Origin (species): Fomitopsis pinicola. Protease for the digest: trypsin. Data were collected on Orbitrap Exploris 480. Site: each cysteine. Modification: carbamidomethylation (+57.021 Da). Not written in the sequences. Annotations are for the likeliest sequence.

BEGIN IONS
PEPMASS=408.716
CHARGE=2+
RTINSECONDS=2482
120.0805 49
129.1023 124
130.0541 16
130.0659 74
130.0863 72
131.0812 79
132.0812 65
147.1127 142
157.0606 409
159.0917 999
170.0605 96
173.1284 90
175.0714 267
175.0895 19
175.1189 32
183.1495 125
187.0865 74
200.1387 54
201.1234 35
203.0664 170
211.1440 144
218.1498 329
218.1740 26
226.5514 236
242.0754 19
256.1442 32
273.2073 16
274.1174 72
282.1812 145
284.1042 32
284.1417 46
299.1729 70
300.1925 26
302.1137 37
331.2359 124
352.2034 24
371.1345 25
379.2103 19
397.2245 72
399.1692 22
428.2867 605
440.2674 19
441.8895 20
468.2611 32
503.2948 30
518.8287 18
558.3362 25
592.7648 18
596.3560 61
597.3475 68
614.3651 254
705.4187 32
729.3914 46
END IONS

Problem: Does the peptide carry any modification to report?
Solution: No.

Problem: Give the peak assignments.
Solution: 147.1127 = y1 +K, 218.1498 = y2 +A, 331.2359 = y3 +L, 428.2867 = y4 +P, 614.3651 = y5 +W, 729.3914 = y6 +D, 203.0664 = b2 +SD, 129.1023 = y1-18, 130.0863 = y1-17, 200.1387 = y2-18, 201.1234 = y2-17, 299.1729 = y5-17^2, 371.1345 = b3-18, 175.0714 = a2, 183.1495 = internal PL-28, 211.1440 = internal PL, 256.1442 = internal WP-28, 274.1174 = internal DW-28, 282.1812 = internal PLA, 284.1417 = internal WP, 302.1137 = internal DW, 397.2245 = internal WPL, 399.1692 = internal DWP, 468.2611 = internal WPLA, 159.0917 = imm W

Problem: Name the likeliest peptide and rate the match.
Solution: SDWPLAK
Match probability: 0.99
Not ruled out: -

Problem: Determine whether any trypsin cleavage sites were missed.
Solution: Count: 0.

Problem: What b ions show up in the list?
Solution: b2.

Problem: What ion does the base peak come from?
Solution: m/z: 159.0917 | Ion: imm W | Description: the immonium ion of tryptophan

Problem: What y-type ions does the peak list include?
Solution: y1, y2, y3, y4, y5 and y6.